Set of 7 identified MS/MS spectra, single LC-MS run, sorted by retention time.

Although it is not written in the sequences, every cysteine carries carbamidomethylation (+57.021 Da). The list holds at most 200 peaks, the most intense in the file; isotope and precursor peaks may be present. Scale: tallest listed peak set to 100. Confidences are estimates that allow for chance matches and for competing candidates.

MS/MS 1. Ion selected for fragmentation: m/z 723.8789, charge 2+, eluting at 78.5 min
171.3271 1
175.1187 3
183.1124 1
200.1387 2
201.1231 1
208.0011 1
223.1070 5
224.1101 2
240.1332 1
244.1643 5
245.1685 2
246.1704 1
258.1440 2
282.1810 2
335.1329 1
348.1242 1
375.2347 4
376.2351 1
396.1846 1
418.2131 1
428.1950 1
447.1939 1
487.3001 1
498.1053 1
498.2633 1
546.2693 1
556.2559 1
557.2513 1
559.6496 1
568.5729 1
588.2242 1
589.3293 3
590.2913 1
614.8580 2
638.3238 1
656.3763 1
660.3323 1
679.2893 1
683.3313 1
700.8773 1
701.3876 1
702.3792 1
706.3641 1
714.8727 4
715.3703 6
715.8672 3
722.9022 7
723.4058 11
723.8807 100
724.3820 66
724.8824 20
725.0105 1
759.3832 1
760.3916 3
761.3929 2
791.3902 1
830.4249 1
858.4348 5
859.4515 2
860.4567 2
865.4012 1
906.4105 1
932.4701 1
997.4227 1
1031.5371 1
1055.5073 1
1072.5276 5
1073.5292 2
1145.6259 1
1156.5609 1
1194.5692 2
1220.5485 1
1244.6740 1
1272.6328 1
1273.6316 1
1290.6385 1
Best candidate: RVSALESDVDSLR (prob. 0.90)
Protein: Peptidoglycan associated lipoprotein (pal, O67903)
Peak labels:
m/z 723.8807: prec(2+)
m/z 724.3820: prec(2+) isotope
m/z 724.8824: prec(2+) 2nd isotope
m/z 715.3703: prec-17(2+)
m/z 1072.5276: b10
m/z 858.4348: b8
m/z 375.2347: y3
m/z 714.8727: prec-18(2+)
m/z 175.1187: y1
m/z 589.3293: y5
m/z 715.8672: prec-17(2+) isotope
m/z 258.1440: internal VSA
m/z 1073.5292: b10 isotope
m/z 1290.6385: y12
m/z 240.1332: internal VSA-18
m/z 1273.6316: y12-17
m/z 656.3763: b6
m/z 1272.6328: b12
m/z 376.2351: y3 isotope
m/z 791.3902: y7
m/z 1055.5073: b10-17

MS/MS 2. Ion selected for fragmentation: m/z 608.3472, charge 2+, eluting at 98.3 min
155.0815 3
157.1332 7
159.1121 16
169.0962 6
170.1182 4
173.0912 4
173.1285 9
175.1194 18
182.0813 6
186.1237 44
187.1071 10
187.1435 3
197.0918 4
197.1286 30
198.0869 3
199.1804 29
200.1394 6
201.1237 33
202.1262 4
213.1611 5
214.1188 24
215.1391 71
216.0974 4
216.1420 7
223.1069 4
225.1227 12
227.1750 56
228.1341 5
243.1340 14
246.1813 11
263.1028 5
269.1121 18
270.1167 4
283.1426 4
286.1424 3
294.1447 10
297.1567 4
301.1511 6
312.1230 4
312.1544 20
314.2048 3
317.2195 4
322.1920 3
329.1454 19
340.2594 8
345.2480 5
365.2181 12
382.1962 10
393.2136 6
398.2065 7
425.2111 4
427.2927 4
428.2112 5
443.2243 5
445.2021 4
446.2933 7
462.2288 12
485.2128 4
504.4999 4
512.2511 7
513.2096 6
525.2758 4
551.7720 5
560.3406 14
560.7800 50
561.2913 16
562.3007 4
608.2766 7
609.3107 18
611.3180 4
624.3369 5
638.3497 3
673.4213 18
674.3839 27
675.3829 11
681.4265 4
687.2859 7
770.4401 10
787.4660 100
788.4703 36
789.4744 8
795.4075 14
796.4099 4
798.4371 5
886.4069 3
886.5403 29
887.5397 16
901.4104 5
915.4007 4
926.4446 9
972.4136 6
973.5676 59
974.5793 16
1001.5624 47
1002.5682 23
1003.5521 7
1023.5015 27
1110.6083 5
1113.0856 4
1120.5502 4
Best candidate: ELSVNLNTVVK (prob. 0.90)
Protein: Uncharacterized protein aq_493 (aq_493, O66783)
Peak labels:
m/z 787.4660: y7
m/z 215.1391: a2
m/z 973.5676: y9
m/z 788.4703: y7 isotope
m/z 886.5403: y8
m/z 312.1544: b3-18
m/z 673.4213: y6
m/z 887.5397: y8 isotope
m/z 974.5793: y9 isotope
m/z 243.1340: b2
m/z 560.3406: y5
m/z 225.1227: b2-18
m/z 246.1813: y2
m/z 770.4401: y7-17
m/z 789.4744: y7 2nd isotope
m/z 446.2933: y4
m/z 216.1420: a2 isotope
m/z 301.1511: internal SVN
m/z 345.2480: y3
m/z 443.2243: internal NLNT
m/z 283.1426: internal SVN-18
m/z 638.3497: b6-18

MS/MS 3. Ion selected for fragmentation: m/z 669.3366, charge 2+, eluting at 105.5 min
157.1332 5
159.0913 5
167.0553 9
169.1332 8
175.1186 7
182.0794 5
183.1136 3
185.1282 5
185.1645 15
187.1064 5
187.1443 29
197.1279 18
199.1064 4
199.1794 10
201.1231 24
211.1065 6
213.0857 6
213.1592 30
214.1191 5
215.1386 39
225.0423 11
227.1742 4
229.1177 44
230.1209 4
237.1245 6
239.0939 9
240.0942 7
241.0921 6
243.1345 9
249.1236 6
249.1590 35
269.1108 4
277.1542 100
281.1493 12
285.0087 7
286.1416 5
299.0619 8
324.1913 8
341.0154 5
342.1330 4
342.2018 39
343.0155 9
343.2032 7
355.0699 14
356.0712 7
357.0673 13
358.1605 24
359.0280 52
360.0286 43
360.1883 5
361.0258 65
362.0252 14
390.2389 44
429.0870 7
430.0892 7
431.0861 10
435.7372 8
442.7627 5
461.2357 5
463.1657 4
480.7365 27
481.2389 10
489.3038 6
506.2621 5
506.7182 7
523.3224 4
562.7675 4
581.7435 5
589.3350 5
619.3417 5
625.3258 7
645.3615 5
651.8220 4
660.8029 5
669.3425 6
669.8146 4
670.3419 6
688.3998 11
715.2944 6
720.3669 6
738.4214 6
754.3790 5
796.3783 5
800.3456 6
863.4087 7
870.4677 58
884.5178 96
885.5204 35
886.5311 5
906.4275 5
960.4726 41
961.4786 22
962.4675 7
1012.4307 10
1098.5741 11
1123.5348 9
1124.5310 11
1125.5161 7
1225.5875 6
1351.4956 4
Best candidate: ITYPEDLEMVK (prob. 0.90)
Protein: 2-C-methyl-D-erythritol 4-phosphate cytidylyltransferase (ispD, O67343)
Peak labels:
m/z 960.4726: y8
m/z 215.1386: b2
m/z 187.1443: a2
m/z 480.7365: y8(2+)
m/z 961.4786: y8 isotope
m/z 197.1279: b2-18
m/z 1124.5310: y9 isotope
m/z 481.2389: y8(2+) isotope
m/z 1123.5348: y9
m/z 863.4087: y7
m/z 619.3417: y5
m/z 506.2621: y4
m/z 360.1883: b3-18

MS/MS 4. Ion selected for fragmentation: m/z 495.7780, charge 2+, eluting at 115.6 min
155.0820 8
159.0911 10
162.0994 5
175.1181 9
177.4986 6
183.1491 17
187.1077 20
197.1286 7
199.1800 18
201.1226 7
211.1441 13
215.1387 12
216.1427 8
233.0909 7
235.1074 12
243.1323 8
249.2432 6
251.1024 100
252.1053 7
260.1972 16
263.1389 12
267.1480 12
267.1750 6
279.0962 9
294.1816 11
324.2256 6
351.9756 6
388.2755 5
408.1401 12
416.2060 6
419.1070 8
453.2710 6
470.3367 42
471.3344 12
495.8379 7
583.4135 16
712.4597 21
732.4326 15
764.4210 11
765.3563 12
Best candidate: DYEIPILK (prob. 0.99)
Protein: Uncharacterized protein (aq_1773, O67649)
Peak labels:
m/z 251.1024: a2
m/z 470.3367: y4
m/z 712.4597: y6
m/z 183.1491: internal IP-28
m/z 260.1972: y2
m/z 583.4135: y5
m/z 211.1441: internal IP
m/z 408.1401: b3
m/z 215.1387: internal EI-28
m/z 279.0962: b2
m/z 243.1323: internal EI
m/z 252.1053: a2 isotope
m/z 453.2710: internal EIPI
m/z 324.2256: internal IPI

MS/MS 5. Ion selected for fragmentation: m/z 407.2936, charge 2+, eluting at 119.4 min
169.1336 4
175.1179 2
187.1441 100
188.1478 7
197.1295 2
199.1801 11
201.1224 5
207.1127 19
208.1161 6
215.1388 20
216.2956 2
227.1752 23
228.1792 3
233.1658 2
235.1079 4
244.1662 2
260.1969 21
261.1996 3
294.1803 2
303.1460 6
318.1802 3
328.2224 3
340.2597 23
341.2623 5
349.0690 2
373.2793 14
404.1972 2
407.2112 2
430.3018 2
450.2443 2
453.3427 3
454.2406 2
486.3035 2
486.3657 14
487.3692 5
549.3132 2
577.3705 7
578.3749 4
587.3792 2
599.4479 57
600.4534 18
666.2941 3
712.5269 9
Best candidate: TLLLLLK (prob. 0.99)
Protein: GTP-binding protein (aq_1844, O67698)
Peak labels:
m/z 187.1441: a2
m/z 599.4479: y5
m/z 340.2597: internal LLL
m/z 227.1752: internal LL
m/z 260.1969: y2
m/z 215.1388: b2
m/z 600.4534: y5 isotope
m/z 486.3657: y4
m/z 373.2793: y3
m/z 199.1801: internal LL-28
m/z 712.5269: y6
m/z 188.1478: a2 isotope
m/z 341.2623: internal LLL isotope
m/z 487.3692: y4 isotope
m/z 261.1996: y2 isotope
m/z 228.1792: internal LL isotope
m/z 328.2224: b3
m/z 453.3427: internal LLLL
m/z 197.1295: b2-18

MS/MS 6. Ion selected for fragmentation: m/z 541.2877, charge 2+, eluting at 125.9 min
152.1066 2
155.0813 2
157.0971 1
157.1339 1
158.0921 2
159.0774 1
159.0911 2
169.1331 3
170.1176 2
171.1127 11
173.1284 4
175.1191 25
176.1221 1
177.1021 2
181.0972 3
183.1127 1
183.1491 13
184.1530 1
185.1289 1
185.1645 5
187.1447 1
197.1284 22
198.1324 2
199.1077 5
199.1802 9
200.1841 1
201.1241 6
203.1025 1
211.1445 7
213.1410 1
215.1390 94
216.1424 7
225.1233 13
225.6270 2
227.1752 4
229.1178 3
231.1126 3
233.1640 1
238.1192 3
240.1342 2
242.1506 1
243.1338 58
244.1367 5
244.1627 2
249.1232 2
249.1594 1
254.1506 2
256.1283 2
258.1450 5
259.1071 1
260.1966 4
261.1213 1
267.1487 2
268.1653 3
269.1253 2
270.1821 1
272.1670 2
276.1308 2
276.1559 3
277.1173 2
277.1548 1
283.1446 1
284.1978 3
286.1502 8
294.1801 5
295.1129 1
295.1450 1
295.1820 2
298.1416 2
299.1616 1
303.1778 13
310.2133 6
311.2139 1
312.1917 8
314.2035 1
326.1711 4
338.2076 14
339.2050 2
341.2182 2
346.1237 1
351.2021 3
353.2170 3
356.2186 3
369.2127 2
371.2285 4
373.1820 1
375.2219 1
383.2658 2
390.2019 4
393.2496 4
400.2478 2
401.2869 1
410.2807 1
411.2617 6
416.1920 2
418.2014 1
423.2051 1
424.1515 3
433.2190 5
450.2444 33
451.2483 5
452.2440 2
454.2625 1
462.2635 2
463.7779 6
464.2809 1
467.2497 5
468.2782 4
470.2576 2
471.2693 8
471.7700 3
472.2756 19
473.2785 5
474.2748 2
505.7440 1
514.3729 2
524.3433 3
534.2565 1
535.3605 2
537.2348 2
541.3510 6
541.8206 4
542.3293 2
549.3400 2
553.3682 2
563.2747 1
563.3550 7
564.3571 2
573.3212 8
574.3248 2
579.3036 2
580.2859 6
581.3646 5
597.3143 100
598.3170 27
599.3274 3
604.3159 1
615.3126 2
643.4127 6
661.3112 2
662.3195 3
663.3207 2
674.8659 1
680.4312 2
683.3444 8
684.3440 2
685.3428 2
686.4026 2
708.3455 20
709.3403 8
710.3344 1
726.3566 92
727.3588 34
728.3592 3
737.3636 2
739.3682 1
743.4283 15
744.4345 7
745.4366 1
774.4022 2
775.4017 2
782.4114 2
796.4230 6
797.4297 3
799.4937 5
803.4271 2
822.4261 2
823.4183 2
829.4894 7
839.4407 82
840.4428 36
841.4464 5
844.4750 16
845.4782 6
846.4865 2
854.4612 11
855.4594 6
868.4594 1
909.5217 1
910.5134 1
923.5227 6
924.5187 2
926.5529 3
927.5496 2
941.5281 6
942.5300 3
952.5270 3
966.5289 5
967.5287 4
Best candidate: ELLEFFQR (prob. 0.99)
Protein: Uncharacterized protein aq_243 (aq_243, O66606)
Peak labels:
m/z 597.3143: y4
m/z 215.1390: a2
m/z 726.3566: y5
m/z 839.4407: y6
m/z 243.1338: b2
m/z 840.4428: y6 isotope
m/z 727.3588: y5 isotope
m/z 450.2444: y3
m/z 598.3170: y4 isotope
m/z 175.1191: y1
m/z 708.3455: y5-18
m/z 338.2076: b3-18
m/z 303.1778: y2
m/z 225.1233: b2-18
m/z 199.1802: internal LL-28
m/z 286.1502: y2-17
m/z 216.1424: a2 isotope
m/z 580.2859: y4-17
m/z 451.2483: y3 isotope
m/z 467.2497: b4-18
m/z 841.4464: y6 2nd isotope
m/z 244.1367: b2 isotope
m/z 433.2190: y3-17
m/z 390.2019: internal LEF
m/z 227.1752: internal LL
m/z 356.2186: b3
m/z 728.3592: y5 2nd isotope
m/z 952.5270: y7
m/z 249.1232: internal EF-28
m/z 267.1487: internal FF-28
m/z 158.0921: y1-17
m/z 579.3036: y4-18
m/z 277.1173: internal EF
m/z 295.1450: internal FF
m/z 200.1841: internal LL-28 isotope
m/z 259.1071: internal EF-18
m/z 176.1221: y1 isotope
m/z 299.1616: y4(2+)
m/z 423.2051: internal FFQ
Probably mixed in: LGLIYMEIK (2+, m/z 540.31): b2 171.1127, y2 260.1966, b3 284.1978, y5 683.3444, y6 796.4230, y8 966.5289

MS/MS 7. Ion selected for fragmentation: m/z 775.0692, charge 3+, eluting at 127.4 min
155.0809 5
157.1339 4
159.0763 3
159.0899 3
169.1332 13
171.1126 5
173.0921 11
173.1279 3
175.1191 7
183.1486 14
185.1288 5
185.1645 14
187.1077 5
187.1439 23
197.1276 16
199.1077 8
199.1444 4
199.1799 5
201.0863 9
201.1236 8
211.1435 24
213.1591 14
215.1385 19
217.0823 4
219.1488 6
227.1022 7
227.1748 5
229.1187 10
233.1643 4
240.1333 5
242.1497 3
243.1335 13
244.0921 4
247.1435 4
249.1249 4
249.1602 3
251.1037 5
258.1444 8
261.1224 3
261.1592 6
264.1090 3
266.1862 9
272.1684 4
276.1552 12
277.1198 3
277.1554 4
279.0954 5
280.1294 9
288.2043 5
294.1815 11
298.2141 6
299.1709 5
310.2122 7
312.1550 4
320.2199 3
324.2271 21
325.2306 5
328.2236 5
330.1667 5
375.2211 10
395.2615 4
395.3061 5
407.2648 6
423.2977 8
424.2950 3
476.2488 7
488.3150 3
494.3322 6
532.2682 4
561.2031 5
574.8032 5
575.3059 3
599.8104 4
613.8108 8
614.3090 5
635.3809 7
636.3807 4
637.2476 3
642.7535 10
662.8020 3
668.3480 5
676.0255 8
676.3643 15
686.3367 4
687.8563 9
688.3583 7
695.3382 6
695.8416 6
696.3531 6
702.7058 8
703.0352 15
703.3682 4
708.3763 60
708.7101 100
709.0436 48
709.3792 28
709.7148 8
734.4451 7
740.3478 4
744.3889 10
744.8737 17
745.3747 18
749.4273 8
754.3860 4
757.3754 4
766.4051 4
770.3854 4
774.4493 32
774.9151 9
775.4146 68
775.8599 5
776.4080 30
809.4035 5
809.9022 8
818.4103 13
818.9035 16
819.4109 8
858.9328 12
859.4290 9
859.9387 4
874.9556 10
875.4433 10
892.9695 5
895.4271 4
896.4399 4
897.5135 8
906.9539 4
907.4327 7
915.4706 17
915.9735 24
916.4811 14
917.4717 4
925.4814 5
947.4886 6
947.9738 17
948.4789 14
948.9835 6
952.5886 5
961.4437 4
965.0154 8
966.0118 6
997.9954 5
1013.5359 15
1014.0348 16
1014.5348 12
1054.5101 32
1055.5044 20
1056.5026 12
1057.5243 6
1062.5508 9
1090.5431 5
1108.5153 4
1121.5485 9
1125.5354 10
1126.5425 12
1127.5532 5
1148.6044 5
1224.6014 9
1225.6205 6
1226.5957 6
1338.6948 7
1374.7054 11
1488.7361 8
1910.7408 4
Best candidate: EAPPVLVENPENHYVFLVEK (prob. 0.99)
Protein: L,D-TPase catalytic domain-containing protein (aq_183, O66569)
Peak labels:
m/z 708.7101: y18(3+) isotope
m/z 708.3763: y18(3+)
m/z 709.0436: y18(3+) 2nd isotope
m/z 709.3792: y18(3+) 3rd isotope
m/z 915.9735: y15(2+) isotope
m/z 745.3747: y12(2+) isotope
m/z 915.4706: y15(2+)
m/z 744.8737: y12(2+)
m/z 1014.0348: y17(2+) isotope
m/z 676.3643: y17(3+) isotope
m/z 1013.5359: y17(2+)
m/z 916.4811: y15(2+) 2nd isotope
m/z 276.1552: y2
m/z 1014.5348: y17(2+) 2nd isotope
m/z 858.9328: y14(2+)
m/z 173.0921: a2
m/z 1374.7054: y11
m/z 375.2211: y3
m/z 859.4290: y14(2+) isotope
m/z 280.1294: b3-18
m/z 201.0863: b2
m/z 687.8563: y11(2+)
m/z 1488.7361: y12
m/z 965.0154: y16(2+)
m/z 258.1444: y2-18
m/z 809.9022: y13(2+) isotope
m/z 897.5135: y7
m/z 676.0255: y17(3+)
m/z 476.2488: b5-18
m/z 635.3809: y5
m/z 688.3583: y11(2+) isotope
m/z 734.4451: y6
m/z 809.4035: y13(2+)
m/z 1148.6044: y9
m/z 574.8032: y9(2+)
m/z 277.1554: y2 isotope
m/z 906.9539: y15-17(2+)
m/z 636.3807: y5 isotope
m/z 575.3059: y9(2+) isotope
m/z 488.3150: y4

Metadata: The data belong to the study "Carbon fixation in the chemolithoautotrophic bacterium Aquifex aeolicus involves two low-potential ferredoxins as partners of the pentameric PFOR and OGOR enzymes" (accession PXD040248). Source organism: Aquifex aeolicus. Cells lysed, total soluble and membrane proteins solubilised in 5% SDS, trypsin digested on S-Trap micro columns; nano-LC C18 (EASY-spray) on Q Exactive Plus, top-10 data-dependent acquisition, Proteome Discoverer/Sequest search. Conditions of this sample: strain: VF5; material: cells; medium: SME mineral medium with thiosulfate under H2/CO2; time: late exponential phase; extract: total protein extract (5% SDS), S-Trap digestion. Enzyme used for proteolysis: trypsin. Fragmentation technique: HCD.